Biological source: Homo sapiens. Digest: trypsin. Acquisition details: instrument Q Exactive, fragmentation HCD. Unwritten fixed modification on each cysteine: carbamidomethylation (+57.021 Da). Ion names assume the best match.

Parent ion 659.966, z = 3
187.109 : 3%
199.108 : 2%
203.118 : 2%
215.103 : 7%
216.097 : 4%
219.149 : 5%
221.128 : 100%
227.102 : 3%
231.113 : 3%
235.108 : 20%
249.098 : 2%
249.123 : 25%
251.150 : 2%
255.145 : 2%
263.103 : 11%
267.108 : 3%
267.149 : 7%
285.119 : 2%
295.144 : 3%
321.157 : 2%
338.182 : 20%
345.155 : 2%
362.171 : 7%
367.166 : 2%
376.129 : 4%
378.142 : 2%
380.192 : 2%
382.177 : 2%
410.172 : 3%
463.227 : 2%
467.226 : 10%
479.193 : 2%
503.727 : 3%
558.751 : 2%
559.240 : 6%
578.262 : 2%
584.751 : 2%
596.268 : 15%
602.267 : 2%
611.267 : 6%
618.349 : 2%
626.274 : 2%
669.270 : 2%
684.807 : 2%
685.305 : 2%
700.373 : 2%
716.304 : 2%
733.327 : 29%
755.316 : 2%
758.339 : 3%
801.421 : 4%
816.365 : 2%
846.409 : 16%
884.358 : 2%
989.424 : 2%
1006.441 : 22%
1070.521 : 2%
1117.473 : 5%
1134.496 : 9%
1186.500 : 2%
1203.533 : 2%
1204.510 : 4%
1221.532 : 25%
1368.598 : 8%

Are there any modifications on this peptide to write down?
No.

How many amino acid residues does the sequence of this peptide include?
15 residues.

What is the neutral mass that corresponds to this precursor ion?
Mass (neutral) 1976.876 Da, computed as (m/z − 1.00728) × 3.

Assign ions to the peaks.
338.182  y2 +YR
467.226  y3 +E
596.268  y4 +E
733.327  y5 +H
367.166  y5 2+
846.409  y6 +L
1006.441  y7 +C
503.727  y7 2+
1134.496  y8 +Q
1221.532  y9 +S
611.267  y9 2+
1368.598  y10 +F
684.807  y10 2+
758.339  y11 2+ +F
249.123  b2 +TF
321.157  y2-NH3
578.262  y4-H2O
716.304  y5-NH3
989.424  y7-NH3
1117.473  y8-NH3
558.751  y8-H2O 2+
559.240  y8-NH3 2+
1203.533  y9-H2O
1204.510  y9-NH3
602.267  y9-H2O 2+
231.113  b2-H2O
221.128  a2
187.109  int(VD-CO)
215.103  int(VD)
216.097  int(SQ)
235.108  int(FS)
249.098  int(HE-H2O)
251.150  int(LH)
263.103  int(DF)
267.108  int(HE)
267.149  int(FF-CO)
295.144  int(FF)
362.171  int(FVD)
376.129  int(SQC)
380.192  int(LHE)
382.177  int(FFS)
410.172  int(DFF)
685.305  y10 2+ iso1

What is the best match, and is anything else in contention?
TFVDFFSQCLHEEYR
Certainty: 99%